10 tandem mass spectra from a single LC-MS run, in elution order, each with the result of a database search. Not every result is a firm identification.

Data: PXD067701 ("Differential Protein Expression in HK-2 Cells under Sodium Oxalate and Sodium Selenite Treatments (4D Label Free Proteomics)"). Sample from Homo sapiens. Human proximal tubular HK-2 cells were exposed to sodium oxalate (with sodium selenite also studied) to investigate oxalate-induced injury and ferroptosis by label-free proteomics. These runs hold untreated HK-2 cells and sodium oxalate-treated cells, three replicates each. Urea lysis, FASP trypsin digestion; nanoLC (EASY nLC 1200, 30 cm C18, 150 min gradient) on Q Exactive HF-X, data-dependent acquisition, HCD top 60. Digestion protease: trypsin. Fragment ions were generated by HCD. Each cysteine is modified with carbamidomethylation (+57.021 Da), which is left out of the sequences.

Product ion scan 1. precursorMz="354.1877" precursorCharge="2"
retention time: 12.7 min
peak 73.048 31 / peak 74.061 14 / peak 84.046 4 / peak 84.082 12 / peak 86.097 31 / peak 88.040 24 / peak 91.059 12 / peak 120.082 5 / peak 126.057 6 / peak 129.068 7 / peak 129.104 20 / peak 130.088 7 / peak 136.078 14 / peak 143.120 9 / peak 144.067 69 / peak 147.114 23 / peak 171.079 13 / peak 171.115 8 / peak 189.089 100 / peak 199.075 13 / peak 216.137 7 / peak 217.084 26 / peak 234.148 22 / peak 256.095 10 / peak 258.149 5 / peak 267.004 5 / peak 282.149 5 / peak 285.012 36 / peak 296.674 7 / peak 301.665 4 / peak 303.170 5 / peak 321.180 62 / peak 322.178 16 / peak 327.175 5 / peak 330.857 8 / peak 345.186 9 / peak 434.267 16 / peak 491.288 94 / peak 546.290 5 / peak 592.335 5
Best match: DTGISSK
Match probability: 99%
Next best: -
Modified residues: none
Molecular formula: C28H50N8O13
Annotated peaks:
74.061 → immonium T
84.082 → immonium K-NH3
86.097 → immonium L/I
88.040 → a1+
129.104 → y1-H2O+
130.088 → y1-NH3+
143.120 → internal GI-CO
147.114 → y1+
171.115 → internal GI
189.089 → a2+
199.075 → b2-H2O+
216.137 → y2-H2O+
217.084 → b2+
234.148 → y2+
256.095 → b3-H2O+
258.149 → internal GIS
296.674 → y6++
303.170 → y3-H2O+
321.180 → y3+
345.186 → precursor-H2O++
434.267 → y4+
491.288 → y5+
592.335 → y6+

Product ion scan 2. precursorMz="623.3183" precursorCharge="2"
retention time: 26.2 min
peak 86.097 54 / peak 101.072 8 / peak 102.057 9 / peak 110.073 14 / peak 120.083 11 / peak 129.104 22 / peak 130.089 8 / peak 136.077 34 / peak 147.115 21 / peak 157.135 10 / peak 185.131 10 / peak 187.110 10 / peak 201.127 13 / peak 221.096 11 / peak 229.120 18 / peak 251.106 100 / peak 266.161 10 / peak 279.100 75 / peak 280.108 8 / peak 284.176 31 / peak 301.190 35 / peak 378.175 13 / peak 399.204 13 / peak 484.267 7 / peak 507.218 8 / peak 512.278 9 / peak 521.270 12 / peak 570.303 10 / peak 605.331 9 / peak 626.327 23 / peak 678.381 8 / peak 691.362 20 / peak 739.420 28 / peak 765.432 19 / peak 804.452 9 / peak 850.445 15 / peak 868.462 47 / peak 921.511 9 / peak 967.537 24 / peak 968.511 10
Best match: DYVEINIDHK
Match probability: 99%
Next best: -
Modified residues: none
Molecular formula: C55H84N14O19
Annotated peaks:
86.097 → immonium L/I
102.057 → immonium E
110.073 → immonium H
129.104 → y1-H2O+
130.089 → y1-NH3+
136.077 → immonium Y
147.115 → y1+
201.127 → internal VE-CO
229.120 → internal VE
251.106 → a2+
279.100 → b2+
284.176 → y2+
378.175 → b3+
399.204 → y3+
484.267 → y8++
507.218 → b4+
626.327 → y5+
739.420 → y6+
850.445 → y7-H2O+
868.462 → y7+
967.537 → y8+

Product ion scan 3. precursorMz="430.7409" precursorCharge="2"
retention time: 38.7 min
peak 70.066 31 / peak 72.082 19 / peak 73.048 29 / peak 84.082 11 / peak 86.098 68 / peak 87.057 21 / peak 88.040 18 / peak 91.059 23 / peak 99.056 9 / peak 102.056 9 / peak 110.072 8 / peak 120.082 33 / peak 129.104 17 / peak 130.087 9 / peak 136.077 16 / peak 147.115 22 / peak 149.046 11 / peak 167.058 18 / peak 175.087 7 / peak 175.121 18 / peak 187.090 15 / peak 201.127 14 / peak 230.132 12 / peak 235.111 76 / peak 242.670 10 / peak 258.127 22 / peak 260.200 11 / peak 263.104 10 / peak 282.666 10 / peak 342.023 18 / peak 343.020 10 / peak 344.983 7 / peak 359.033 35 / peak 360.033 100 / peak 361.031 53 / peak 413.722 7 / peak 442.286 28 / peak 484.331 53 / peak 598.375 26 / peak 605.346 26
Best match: DFNPLVR
Match probability: 80%
Next best: -
Annotated peaks:
70.066 → immonium P
72.082 → immonium V
86.098 → immonium L/I
87.057 → immonium N
88.040 → a1+
120.082 → immonium F
175.121 → y1+
235.111 → a2+
242.670 → y4++
263.104 → b2+
484.331 → y4+
598.375 → y5+

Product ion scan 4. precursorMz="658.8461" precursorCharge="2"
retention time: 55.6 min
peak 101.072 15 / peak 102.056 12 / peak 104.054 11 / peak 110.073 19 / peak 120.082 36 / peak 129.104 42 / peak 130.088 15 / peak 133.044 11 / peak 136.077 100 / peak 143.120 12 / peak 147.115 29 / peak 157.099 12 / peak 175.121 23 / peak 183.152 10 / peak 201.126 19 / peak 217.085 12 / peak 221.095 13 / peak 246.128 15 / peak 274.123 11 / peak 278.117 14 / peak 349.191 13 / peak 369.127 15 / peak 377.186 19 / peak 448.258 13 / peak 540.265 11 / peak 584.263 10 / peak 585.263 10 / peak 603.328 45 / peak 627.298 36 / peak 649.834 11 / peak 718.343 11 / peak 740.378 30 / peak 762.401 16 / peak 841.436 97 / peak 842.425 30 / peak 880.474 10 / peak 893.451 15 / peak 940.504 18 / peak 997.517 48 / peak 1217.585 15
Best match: VGYGVTLSMAYR
Match probability: 99%
Next best: -
Modified residues: none
Molecular formula: C59H93N15O17S
Annotated peaks:
104.054 → immonium M
129.104 → a2+
136.077 → immonium Y
157.099 → b2+
175.121 → y1+
201.126 → internal VT
221.095 → internal GY
278.117 → internal GYG
349.191 → a4+
377.186 → b4+
540.265 → y4+
627.298 → y5+
649.834 → precursor-H2O++
740.378 → y6+
841.436 → y7+
940.504 → y8+
997.517 → y9+

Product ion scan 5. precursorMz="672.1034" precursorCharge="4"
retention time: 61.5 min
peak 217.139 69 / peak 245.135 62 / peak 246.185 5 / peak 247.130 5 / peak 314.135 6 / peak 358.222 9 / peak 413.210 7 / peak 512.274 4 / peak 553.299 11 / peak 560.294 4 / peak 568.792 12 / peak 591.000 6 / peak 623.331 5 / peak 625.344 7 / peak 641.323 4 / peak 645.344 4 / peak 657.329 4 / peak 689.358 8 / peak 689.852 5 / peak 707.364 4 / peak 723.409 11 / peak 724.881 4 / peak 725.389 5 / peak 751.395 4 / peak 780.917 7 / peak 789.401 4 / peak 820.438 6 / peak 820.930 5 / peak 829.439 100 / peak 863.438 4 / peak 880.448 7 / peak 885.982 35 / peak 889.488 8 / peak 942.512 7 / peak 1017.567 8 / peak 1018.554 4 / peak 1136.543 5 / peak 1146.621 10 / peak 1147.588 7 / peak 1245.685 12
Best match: KLHEEEIQELQAQIQEQHVQID
Match probability: 25%
Next best: -
Annotated peaks:
247.130 → y2+
568.792 → b9++
689.358 → b11++
724.881 → b12++
1136.543 → b9+
1147.588 → b19-NH3++

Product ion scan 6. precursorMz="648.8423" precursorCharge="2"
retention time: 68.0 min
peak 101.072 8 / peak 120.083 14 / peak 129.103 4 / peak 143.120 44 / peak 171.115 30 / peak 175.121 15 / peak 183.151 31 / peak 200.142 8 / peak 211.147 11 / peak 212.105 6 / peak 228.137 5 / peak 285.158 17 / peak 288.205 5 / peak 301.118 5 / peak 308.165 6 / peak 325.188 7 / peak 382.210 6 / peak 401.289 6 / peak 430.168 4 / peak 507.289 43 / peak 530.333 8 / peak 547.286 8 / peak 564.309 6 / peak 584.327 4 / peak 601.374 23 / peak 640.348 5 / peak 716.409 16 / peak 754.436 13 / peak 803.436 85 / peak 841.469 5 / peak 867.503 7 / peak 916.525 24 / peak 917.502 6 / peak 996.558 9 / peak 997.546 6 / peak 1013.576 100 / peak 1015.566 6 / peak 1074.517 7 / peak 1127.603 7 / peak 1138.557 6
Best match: DGQEIAVVYFR
Match probability: 85%
Next best: -
Modified residues: none
Molecular formula: C59H89N15O18
Annotated peaks:
101.072 → immonium Q
120.083 → immonium F
175.121 → y1+
301.118 → b3+
430.168 → b4+
584.327 → y4+
754.436 → y6+
996.558 → y8+

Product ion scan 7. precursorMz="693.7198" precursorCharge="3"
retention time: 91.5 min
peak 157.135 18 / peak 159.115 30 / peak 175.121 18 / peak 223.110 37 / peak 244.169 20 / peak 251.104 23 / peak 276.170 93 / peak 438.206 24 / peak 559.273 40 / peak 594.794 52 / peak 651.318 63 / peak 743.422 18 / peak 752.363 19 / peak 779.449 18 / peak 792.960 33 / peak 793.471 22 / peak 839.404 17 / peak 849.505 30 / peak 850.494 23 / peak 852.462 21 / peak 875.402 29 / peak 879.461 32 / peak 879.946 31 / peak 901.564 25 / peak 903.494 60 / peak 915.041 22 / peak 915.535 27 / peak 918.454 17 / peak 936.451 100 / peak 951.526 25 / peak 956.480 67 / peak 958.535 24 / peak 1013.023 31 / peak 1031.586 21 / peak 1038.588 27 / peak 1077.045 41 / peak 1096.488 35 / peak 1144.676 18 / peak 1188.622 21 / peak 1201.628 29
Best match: YSMIVNNLLKPISVEGSSK
Match probability: 90%
Next best: -
Modified residues: none
Molecular formula: C92H155N23O29S
Annotated peaks:
223.110 → a2+
251.104 → b2+
743.422 → y14++
792.960 → y15++
849.505 → y16++
903.494 → y9+
915.041 → y17++
915.535 → y17++ 13C
918.454 → b8-NH3+
958.535 → y18++
1031.586 → y10+
1144.676 → y11+

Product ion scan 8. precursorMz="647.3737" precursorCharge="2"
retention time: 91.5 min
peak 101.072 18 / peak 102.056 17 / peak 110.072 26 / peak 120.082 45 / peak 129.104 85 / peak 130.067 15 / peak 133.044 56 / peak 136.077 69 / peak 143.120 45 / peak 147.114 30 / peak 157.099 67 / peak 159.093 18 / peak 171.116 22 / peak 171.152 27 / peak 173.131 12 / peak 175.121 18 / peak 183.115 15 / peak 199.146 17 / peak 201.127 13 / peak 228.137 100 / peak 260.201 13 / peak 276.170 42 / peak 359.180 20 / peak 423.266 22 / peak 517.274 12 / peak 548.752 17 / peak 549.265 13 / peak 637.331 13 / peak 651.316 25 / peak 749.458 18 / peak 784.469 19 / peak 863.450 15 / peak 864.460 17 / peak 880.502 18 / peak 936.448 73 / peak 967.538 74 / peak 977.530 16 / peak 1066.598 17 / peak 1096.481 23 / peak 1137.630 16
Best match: GVAVSMLNVYLK
Match probability: 99%
Next best: -
Modified residues: none
Molecular formula: C59H100N14O16S
Annotated peaks:
129.104 → a2+
136.077 → immonium Y
143.120 → internal VA-CO
147.114 → y1+
157.099 → b2+
171.116 → internal VA
228.137 → b3+
260.201 → y2+
359.180 → internal MLN
423.266 → y3+
749.458 → y6+
880.502 → y7+
967.538 → y8+
1066.598 → y9+
1137.630 → y10+

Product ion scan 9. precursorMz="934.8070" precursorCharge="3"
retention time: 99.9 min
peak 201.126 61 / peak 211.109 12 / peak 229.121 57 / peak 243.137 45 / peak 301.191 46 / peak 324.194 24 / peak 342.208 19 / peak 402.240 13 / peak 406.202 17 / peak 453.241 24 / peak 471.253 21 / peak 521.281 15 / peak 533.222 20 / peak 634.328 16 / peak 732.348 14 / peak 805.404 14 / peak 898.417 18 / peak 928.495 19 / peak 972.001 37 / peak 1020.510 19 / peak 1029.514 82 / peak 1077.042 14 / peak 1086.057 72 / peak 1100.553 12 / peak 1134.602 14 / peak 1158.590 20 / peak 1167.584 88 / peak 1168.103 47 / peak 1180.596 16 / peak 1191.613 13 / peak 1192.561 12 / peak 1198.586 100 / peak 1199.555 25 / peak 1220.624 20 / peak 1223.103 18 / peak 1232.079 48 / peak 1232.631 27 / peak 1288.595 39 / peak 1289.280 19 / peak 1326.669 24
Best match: not identified

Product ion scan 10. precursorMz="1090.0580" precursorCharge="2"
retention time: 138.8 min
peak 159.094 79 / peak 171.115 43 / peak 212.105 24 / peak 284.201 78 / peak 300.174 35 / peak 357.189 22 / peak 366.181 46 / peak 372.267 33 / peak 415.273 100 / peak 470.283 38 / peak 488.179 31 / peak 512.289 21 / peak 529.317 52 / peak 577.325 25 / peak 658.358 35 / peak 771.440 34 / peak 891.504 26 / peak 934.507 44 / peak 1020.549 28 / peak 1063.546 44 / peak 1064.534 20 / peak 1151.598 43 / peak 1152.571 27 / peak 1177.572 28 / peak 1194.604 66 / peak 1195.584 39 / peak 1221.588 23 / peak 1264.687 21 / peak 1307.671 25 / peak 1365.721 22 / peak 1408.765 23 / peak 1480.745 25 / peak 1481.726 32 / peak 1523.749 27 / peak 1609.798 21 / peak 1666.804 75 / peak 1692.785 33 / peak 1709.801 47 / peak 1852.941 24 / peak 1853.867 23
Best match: GIIWGEDTLMEYLENPK[+43.0058]K
Match probability: 85%
Next best: GIIWGEDTLMEYLENPKK[+43.0058] 5%
Modified residues: carbamylation on K17
Molecular formula: C98H151N23O31S
Annotated peaks, taking the likeliest candidate:
159.094 → immonium W
171.115 → b2+
212.105 → internal NP
284.201 → b3+
300.174 → internal IW
415.273 → y3+
470.283 → b4+
488.179 → internal WGED
512.289 → y4-NH3+
529.317 → y4+
658.358 → y5+
771.440 → y6+
934.507 → y7+
1063.546 → y8+
1177.572 → y9-NH3+
1194.604 → y9+
1307.671 → y10+
1523.749 → y12+
1692.785 → y14-NH3+
1709.801 → y14+